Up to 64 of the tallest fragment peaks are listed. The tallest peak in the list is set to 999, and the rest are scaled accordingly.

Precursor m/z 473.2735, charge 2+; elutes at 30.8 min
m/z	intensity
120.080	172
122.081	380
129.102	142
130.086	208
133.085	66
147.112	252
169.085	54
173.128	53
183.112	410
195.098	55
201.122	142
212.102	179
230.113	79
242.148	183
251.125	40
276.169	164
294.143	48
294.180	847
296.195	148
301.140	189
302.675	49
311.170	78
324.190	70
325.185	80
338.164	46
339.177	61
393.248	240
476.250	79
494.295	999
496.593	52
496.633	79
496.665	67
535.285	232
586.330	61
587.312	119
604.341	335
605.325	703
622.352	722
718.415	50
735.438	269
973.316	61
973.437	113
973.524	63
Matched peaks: 494.295 is y4, 294.180 is y2, 622.352 is y5, 605.325 is y5-NH3, 183.112 is a2, 604.341 is y5-H2O, 735.438 is y6, 147.112 is y1, 393.248 is y3, 535.285 is b5-H2O, 130.086 is y1-NH3, 242.148 is internal IQ, 212.102 is internal QT-H2O, 120.080 is Imm-F, 276.169 is y2-H2O, 296.195 is a3, 129.102 is y1-H2O, 201.122 is internal TV, 230.113 is internal QT, 476.250 is internal QTVF, 324.190 is b3, 173.128 is internal TV-CO, 718.415 is y6-NH3, 302.675 is y5-H2O++
Shortlist:
1. (pyro)-QVIQTVFK | 99%
Calculated monoisotopic mass: 944.5331 Da | Bond coverage: 6 of 7 | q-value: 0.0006 | Source protein: Clathrin heavy chain (SS50377_14164, V6LQ88) | Position in protein: 1291-1298 | Protein's organism: Spironucleus salmonicida | Residues whose order the peaks leave open: Q1-V2

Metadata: Sample organism: Spironucleus salmonicida. Experimental condition: extract: native anti-HA co-immunoprecipitation eluate. Digestion: trypsin. MS/MS acquired on Orbitrap Fusion Lumos.